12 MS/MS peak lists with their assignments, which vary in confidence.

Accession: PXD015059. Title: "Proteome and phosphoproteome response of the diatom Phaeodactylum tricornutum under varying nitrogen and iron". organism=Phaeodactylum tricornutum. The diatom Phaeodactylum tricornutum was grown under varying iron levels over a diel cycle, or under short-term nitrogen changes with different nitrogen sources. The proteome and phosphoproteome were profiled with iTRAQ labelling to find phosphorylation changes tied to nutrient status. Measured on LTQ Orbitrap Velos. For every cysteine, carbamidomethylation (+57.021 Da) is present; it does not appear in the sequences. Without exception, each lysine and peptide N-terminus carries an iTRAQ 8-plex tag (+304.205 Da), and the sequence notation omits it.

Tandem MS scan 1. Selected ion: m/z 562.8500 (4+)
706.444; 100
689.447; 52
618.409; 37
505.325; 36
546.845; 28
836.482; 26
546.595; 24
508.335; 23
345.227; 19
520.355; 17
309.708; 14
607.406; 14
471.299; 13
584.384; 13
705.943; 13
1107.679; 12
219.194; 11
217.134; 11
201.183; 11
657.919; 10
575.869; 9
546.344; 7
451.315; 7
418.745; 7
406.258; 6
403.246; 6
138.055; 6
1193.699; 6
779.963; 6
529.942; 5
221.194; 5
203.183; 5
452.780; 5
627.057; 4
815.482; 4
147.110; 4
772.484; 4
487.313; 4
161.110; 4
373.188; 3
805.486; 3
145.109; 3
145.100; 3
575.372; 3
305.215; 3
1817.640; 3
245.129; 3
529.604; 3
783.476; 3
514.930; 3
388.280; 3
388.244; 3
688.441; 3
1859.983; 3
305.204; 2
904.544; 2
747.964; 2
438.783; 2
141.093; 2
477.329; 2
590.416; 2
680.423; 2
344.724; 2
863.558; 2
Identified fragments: 706.444 y7²⁺, 689.447 b4, 618.409 b3, 505.325 b2, 546.845 parent-CH4SO⁴⁺ M+1, 836.482 b5, 546.595 parent-CH4SO⁴⁺, 508.335 y2, 520.355 y4²⁺, 607.406 y3, 471.299 y7³⁺, 584.384 y5²⁺, 217.134 internal PF-CO, 657.919 y6²⁺, 575.869 y5-NH3²⁺, 451.315 y1, 406.258 b1, 779.963 y8²⁺, 815.482 y9²⁺, 772.484 b5-CH4SO, 487.313 b2-H2O, 373.188 internal PFQ, 805.486 internal PFQK, 305.215 intact tag, 245.129 internal PF, 783.476 y9-CH4SO²⁺, 904.544 internal PFQKV, 747.964 y8-CH4SO²⁺, 477.329 a2, 590.416 a3
Call: TVLAM(ox)PFQKVGK as its M+1 isotope (high)
Mods: oxidation on M5
Formula: C82[13C]21H175N24[15N]3O25S
Calculated mass: 2246.3589 Da
Intensity explained: 72%
Bonds covered: 11 of 11

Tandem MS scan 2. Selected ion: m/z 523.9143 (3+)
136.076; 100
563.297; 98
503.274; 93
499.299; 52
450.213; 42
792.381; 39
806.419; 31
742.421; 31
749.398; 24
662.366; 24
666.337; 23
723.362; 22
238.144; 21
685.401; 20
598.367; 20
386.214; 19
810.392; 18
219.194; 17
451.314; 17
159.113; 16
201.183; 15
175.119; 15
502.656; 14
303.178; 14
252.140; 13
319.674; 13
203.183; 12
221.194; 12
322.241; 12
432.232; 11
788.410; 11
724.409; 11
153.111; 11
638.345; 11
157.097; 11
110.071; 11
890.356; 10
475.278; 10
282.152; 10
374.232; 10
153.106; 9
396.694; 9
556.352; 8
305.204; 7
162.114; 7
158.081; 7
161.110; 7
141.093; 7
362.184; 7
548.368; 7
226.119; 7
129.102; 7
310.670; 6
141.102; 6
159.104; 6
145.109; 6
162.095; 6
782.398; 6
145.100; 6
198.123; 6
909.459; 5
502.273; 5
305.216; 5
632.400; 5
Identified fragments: 136.076 immonium Y, 563.297 y4, 503.274 b2-H3PO4, 499.299 y4-CH4SO, 450.213 y3, 806.419 y7, 742.421 y7-CH4SO, 749.398 y6, 662.366 y5, 666.337 b3-H3PO4, 723.362 b4-H3PO4, 685.401 y6-CH4SO, 598.367 y5-CH4SO, 386.214 y3-CH4SO, 810.392 b5-H3PO4, 175.119 y1, 303.178 y2, 788.410 y7-H2O, 890.356 b5-H2O, 282.152 y4²⁺, 909.459 b6-H3PO4, 305.216 intact tag
Call: S(ph)EYGSVLM(ox)QR (high)
Mods: phosphorylation on S1 and oxidation on M8
Formula: C56[13C]7H105N17[15N]O24PS
Calculated mass: 1568.7213 Da
Intensity explained: 61%
Bonds covered: 7 of 9

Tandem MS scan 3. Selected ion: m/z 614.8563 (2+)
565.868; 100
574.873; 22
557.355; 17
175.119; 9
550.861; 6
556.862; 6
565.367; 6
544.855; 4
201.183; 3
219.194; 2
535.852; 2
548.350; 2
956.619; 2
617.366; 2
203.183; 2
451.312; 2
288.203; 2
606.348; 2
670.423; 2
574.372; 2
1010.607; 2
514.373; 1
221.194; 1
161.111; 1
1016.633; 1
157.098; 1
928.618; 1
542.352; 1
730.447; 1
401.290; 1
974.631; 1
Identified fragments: 565.868 parent-H3PO4²⁺, 175.119 y1, 548.350 b2, 956.619 b6-H3PO4, 617.366 b3-H3PO4, 288.203 y2, 606.348 parent-NH3²⁺, 670.423 y6-H3PO4, 514.373 y4, 730.447 b4-H3PO4, 401.290 y3
Call: RSS(ph)LLLR (fairly high) / RS(ph)SLLLR (very low)
Mods: phosphorylation on S3
Formula: C43[13C]7H94N16[15N]O16P
Calculated mass: 1227.7007 Da
Intensity explained: 60%
Bonds covered: 5 of 6

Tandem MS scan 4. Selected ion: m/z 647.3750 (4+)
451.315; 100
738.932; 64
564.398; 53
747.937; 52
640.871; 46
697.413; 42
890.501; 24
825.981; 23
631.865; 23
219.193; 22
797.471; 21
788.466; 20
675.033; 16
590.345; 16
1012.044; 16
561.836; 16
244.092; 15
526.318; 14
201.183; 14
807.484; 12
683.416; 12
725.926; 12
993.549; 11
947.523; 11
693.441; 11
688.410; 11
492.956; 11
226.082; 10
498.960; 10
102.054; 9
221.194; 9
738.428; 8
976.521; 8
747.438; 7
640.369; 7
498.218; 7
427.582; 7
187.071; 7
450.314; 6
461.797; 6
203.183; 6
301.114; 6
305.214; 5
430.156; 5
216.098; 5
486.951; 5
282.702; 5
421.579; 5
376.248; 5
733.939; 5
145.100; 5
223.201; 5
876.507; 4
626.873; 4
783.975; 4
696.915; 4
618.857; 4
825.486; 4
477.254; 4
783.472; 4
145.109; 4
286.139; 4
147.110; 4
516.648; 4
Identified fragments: 451.315 y1, 738.932 b9-H2O²⁺, 564.398 y2, 747.937 b9²⁺, 640.871 b7²⁺, 697.413 b8²⁺, 890.501 b12²⁺, 825.981 b11²⁺, 631.865 b7-H2O²⁺, 797.471 b10²⁺, 788.466 b10-H2O²⁺, 590.345 b6²⁺, 1012.044 b14²⁺, 561.836 b5²⁺, 244.092 internal EN, 526.318 b4²⁺, 807.484 y4, 993.549 y6, 947.523 b13²⁺, 693.441 y3, 688.410 b8-H2O²⁺, 226.082 internal EN-H2O, 102.054 immonium E, 976.521 y6-NH3, 187.071 internal GE, 461.797 b3²⁺, 301.114 internal GEN, 305.214 intact tag, 430.156 internal GENE, 216.098 internal EN-CO, 282.702 y2²⁺, 376.248 b1, 286.139 internal VGE
Call: ANKEAGTITVGENEIK (high)
Mods: only the fixed ones
Formula: C91[13C]21H192N29[15N]3O36
Calculated mass: 2585.4793 Da
Intensity explained: 75%
Bonds covered: 14 of 15

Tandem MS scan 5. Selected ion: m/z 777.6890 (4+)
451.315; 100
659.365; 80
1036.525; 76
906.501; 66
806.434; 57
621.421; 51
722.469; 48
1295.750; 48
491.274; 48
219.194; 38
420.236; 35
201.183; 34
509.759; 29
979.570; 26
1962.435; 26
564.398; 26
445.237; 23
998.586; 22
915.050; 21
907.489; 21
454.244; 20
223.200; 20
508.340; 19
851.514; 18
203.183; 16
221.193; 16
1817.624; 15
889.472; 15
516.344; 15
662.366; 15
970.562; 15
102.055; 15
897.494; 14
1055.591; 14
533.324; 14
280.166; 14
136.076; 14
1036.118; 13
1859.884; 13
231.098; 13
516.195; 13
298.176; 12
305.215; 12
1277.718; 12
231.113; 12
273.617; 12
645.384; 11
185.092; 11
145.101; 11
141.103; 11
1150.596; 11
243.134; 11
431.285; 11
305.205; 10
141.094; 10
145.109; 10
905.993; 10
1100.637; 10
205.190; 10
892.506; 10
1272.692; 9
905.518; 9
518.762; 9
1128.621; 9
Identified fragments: 451.315 y1, 659.365 b4, 1036.525 b7, 906.501 b11²⁺, 806.434 b5, 621.421 y3, 722.469 y4, 1295.750 y9, 491.274 b2, 420.236 b1, 979.570 y12²⁺, 564.398 y2, 445.237 internal PSIF, 998.586 y6, 915.050 y11²⁺, 907.489 b6, 851.514 y5, 889.472 b6-H2O, 970.562 y12-H2O²⁺, 102.055 immonium E, 897.494 b11-H2O²⁺, 280.166 internal PSI-H2O, 1036.118 y13²⁺, 231.098 internal TE, 298.176 internal PSI, 305.215 intact tag, 185.092 internal PS, 243.134 internal EL, 1100.637 y14²⁺, 1128.621 b15²⁺
Call: DAPAFTELETKPSIFETGIK as its M+1 isotope (high)
Mods: only the fixed ones
Formula: C121[13C]21H228N31[15N]3O42
Calculated mass: 3105.7366 Da
Intensity explained: 65%
Bonds covered: 15 of 19

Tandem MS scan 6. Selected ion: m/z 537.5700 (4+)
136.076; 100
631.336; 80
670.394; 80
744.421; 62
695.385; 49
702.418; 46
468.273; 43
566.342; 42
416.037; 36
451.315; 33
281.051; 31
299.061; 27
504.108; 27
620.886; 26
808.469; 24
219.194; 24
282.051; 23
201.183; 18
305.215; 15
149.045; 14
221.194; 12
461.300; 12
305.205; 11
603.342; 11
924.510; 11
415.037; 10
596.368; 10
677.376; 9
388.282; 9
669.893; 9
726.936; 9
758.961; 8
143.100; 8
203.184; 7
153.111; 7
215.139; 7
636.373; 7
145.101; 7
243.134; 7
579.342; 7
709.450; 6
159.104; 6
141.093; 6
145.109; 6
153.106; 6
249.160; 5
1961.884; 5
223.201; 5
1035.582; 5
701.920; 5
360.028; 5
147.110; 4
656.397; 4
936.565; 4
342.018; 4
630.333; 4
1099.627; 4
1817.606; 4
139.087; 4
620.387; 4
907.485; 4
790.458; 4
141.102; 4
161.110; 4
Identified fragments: 136.076 immonium Y, 631.336 b2, 670.394 b5²⁺, 744.421 b3, 695.385 y3, 702.418 y6²⁺, 468.273 b1, 566.342 y2, 451.315 y1, 620.886 y5²⁺, 808.469 y4, 305.215 intact tag, 603.342 a2, 596.368 internal YK, 677.376 y3-H2O, 726.936 b6²⁺, 758.961 y7²⁺, 215.139 internal IE-CO, 243.134 internal IE, 709.450 internal IYK, 907.485 b4, 790.458 y4-H2O
Call: YYIYKIEDK (high)
Mods: only the fixed ones
Formula: C81[13C]21H159N20[15N]3O26
Calculated mass: 2146.2442 Da
Intensity explained: 62%
Bonds covered: 8 of 8

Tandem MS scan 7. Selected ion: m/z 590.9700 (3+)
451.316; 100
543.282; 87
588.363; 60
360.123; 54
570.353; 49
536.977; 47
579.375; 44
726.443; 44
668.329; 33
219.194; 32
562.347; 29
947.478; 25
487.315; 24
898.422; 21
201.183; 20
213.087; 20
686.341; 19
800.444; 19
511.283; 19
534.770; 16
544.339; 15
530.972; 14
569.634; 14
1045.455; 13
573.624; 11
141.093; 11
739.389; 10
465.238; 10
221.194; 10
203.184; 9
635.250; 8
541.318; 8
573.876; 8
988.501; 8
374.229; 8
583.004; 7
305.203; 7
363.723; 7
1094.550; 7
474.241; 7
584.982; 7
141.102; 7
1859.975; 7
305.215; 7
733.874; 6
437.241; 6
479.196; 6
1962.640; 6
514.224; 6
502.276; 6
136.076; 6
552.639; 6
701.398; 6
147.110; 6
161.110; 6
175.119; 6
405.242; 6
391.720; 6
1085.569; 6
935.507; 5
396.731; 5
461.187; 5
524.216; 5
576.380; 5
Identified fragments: 451.316 y1, 543.282 y6²⁺, 588.363 b3-H3PO4, 360.123 internal PDM(ox), 579.375 y2, 726.443 y3, 668.329 b3-H2O, 562.347 y2-NH3, 947.478 b6-H3PO4, 487.315 b2-H3PO4, 898.422 b5, 213.087 internal PD, 686.341 b3, 800.444 b5-H3PO4, 511.283 y6-CH4SO²⁺, 534.770 y6-NH3²⁺, 569.634 parent-CH4SO³⁺, 1045.455 b6, 635.250 internal PDM(ox)FQ, 988.501 y5, 363.723 y3²⁺, 1094.550 b7-H3PO4, 305.215 intact tag, 437.241 y4²⁺, 405.242 y4-CH4SO²⁺, 1085.569 y6
Call: S(ph)LTPDM(ox)FQK (high)
Mods: phosphorylation on S1 and oxidation on M6
Formula: C61[13C]14H124N17[15N]2O25PS
Calculated mass: 1769.8884 Da
Intensity explained: 63%
Bonds covered: 6 of 8

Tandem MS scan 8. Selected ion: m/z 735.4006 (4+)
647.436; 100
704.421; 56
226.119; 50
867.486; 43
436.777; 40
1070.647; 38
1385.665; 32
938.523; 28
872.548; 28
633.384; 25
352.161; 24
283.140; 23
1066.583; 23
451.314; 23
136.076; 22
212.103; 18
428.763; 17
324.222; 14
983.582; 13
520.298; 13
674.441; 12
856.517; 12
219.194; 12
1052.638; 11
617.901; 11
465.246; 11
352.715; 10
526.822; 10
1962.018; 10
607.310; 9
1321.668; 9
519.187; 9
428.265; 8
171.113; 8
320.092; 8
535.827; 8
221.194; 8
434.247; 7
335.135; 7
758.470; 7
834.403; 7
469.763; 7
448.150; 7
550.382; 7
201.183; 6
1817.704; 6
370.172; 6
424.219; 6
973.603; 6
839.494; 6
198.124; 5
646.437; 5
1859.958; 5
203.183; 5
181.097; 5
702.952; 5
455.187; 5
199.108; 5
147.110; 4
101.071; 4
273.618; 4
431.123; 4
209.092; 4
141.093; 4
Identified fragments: 647.436 y3, 704.421 b5, 226.119 internal PQ, 867.486 b6, 436.777 y5²⁺, 1070.647 y7, 1385.665 b11, 938.523 b7, 872.548 y5, 633.384 b4, 283.140 internal PNA, 1066.583 b8, 451.314 y1, 136.076 immonium Y, 212.103 internal PN, 428.763 y5-NH3²⁺ M+1, 324.222 y3²⁺, 520.298 b3, 1052.638 y7-H2O, 526.822 y7-H2O²⁺, 1321.668 b11-CH4SO, 428.265 y5-NH3²⁺, 171.113 internal PT-CO, 320.092 internal M(ox)GD, 535.827 y7²⁺, 758.470 y4-NH3, 448.150 internal QM(ox)GD, 550.382 y2, 370.172 internal PNAS, 424.219 internal PTPQ, 973.603 y6, 839.494 a6, 198.124 internal PQ-CO, 181.097 internal PT-H2O, 199.108 internal PT, 101.071 immonium Q
Call: GGTIAYAQM(ox)GDPNASIPTPQPVK as its M+1 isotope (fairly high)
Mods: oxidation on M9
Formula: C115[13C]14H209N33[15N]2O40S
Calculated mass: 2936.5527 Da
Intensity explained: 76%
Bonds covered: 13 of 22

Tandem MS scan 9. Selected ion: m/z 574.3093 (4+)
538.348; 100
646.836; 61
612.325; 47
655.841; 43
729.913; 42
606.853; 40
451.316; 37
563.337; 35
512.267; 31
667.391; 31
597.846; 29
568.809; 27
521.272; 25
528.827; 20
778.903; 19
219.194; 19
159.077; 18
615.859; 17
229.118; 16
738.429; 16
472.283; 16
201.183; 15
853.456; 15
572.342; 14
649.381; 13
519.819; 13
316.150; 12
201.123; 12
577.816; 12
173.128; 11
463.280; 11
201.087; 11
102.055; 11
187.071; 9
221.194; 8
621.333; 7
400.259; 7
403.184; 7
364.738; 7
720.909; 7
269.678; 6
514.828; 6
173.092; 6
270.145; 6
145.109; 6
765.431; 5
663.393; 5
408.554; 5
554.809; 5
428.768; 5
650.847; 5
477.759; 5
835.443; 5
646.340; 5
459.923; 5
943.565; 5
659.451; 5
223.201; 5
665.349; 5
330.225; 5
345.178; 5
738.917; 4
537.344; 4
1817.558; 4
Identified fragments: 538.348 y2, 612.325 b9-H2O²⁺, 655.841 b10-H2O²⁺, 729.913 b12-H3PO4²⁺, 451.316 y1, 512.267 b7-H2O²⁺, 667.391 y3, 568.809 b8-H2O²⁺, 521.272 b7²⁺, 528.827 b8-H3PO4²⁺, 778.903 b12²⁺, 159.077 internal DA-CO, 615.859 b10-H3PO4²⁺, 229.118 internal LD, 738.429 y4, 472.283 b7-H3PO4²⁺, 853.456 y5, 572.342 b9-H3PO4²⁺, 649.381 y3-H2O, 316.150 internal SLD, 201.123 internal SL, 577.816 b8²⁺, 173.128 internal SL-CO, 201.087 internal AE, 102.055 immonium E, 187.071 internal DA, 621.333 b9²⁺, 400.259 b5-H3PO4²⁺, 403.184 internal SSLD, 364.738 b4-H3PO4²⁺, 269.678 y2²⁺, 173.092 internal AE-CO, 765.431 b13-H3PO4²⁺, 428.768 b6-H3PO4²⁺, 477.759 b6²⁺, 835.443 y5-H2O, 943.565 b7-H3PO4, 659.451 b3, 330.225 b3²⁺, 345.178 internal GSLS
Call: RVVS(ph)AGSLSSLDAESK (high)
Mods: phosphorylation on S4
Formula: C80[13C]14H165N26[15N]2O35P
Calculated mass: 2293.2140 Da
Intensity explained: 70%
Bonds covered: 10 of 15

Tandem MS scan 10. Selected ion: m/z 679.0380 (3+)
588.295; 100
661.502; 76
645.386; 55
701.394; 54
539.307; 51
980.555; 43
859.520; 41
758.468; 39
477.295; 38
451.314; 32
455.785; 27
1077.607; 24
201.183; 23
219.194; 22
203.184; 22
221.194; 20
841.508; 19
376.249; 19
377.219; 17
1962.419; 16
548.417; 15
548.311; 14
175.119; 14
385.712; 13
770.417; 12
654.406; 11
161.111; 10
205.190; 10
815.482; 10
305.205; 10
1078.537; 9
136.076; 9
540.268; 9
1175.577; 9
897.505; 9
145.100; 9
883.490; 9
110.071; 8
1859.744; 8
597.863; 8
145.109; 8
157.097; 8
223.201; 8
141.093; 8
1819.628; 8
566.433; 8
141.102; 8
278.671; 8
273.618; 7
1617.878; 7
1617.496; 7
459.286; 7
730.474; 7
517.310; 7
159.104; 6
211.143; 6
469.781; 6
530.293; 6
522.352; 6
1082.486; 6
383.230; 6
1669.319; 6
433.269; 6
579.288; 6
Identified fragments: 588.295 y11²⁺, 645.386 b4, 701.394 y7, 539.307 y11-H3PO4²⁺, 980.555 y10-H3PO4, 859.520 b6, 758.468 b5, 477.295 b2, 1077.607 y11-H3PO4, 841.508 b6-H2O, 376.249 b1, 175.119 y1, 385.712 y8-H3PO4²⁺, 770.417 y8-H3PO4, 1078.537 y10, 1175.577 y11, 883.490 y9-H3PO4, 459.286 b2-H2O, 730.474 a5, 517.310 y5, 211.143 internal PL, 383.230 internal TPAL, 579.288 y11-H2O²⁺
Call: ATPALTPPLS(ph)PSTAAVR as its M+1 isotope (high)
Mods: phosphorylation on S10
Formula: C80[13C]7H149N23[15N]O29P
Calculated mass: 2033.0865 Da
Intensity explained: 53%
Bonds covered: 9 of 16

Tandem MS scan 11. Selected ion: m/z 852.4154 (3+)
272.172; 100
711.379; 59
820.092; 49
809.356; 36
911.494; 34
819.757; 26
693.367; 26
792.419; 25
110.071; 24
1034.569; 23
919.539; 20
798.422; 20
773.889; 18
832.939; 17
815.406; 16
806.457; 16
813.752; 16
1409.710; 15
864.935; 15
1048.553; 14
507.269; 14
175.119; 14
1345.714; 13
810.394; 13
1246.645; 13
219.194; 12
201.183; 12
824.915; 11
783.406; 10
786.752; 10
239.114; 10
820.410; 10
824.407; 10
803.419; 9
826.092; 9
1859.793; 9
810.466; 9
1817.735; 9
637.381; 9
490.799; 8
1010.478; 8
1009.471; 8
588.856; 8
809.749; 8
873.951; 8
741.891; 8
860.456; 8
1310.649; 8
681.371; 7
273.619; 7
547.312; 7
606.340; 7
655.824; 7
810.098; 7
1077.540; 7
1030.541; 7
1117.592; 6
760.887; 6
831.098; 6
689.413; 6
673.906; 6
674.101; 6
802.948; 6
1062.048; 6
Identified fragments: 272.172 y2, 711.379 y7-H3PO4, 820.092 parent-H3PO4³⁺ M+1, 809.356 y7, 911.494 y9-H3PO4, 819.757 parent-H3PO4³⁺, 693.367 b4, 110.071 immonium H, 1034.569 b7, 919.539 b6, 773.889 b11²⁺, 815.406 b12-H2O²⁺, 806.457 b5, 1409.710 b10, 864.935 b13-H2O²⁺, 1048.553 y10-H3PO4, 507.269 b2, 175.119 y1, 1345.714 b10-CH4SO, 1246.645 b9-CH4SO, 824.915 b12²⁺ M+1, 239.114 internal HT, 824.407 b12²⁺, 1010.478 y9 M+1, 1009.471 y9, 873.951 b13²⁺, 1310.649 b9, 606.340 b3, 1117.592 b8-CH4SO
Call: SDVSLLDM(ox)EVHTVPVSSS(ph)PR (medium) / SDVSLLDM(ox)EVHTVPVS(ph)SSPR (very low) / SDVSLLDM(ox)EVHTVPVSS(ph)SPR (very low)

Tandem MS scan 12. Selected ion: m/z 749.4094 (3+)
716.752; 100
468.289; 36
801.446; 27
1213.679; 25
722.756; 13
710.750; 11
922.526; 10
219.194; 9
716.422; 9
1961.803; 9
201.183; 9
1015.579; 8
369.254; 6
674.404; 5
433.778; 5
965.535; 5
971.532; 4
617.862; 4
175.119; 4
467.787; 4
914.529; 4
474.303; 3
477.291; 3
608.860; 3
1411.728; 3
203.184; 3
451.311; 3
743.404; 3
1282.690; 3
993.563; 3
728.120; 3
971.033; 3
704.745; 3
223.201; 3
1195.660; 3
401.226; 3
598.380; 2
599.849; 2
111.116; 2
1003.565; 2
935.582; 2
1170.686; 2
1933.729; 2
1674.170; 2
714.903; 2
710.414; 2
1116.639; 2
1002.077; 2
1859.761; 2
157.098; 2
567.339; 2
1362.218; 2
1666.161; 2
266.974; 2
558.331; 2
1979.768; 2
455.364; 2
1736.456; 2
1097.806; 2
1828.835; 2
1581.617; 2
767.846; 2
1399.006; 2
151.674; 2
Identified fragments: 716.752 parent-H3PO4³⁺, 468.289 b3-H3PO4²⁺, 801.446 y7, 1213.679 y11, 1015.579 y9, 369.254 y3-H2O, 674.404 b7-H3PO4²⁺, 433.778 b2²⁺, 617.862 b6-H3PO4²⁺, 175.119 y1, 914.529 y8, 474.303 y4, 743.404 parent-H2O³⁺, 1282.690 y12-H3PO4, 1195.660 y11-H2O, 401.226 y7²⁺, 935.582 b3-H3PO4, 567.339 b5-H3PO4²⁺
Call: KES(ph)PTTLPTESVLR (high)
Mods: phosphorylation on S3
Formula: C81[13C]14H165N24[15N]2O33P
Calculated mass: 2245.2180 Da
Intensity explained: 59%
Bonds covered: 7 of 13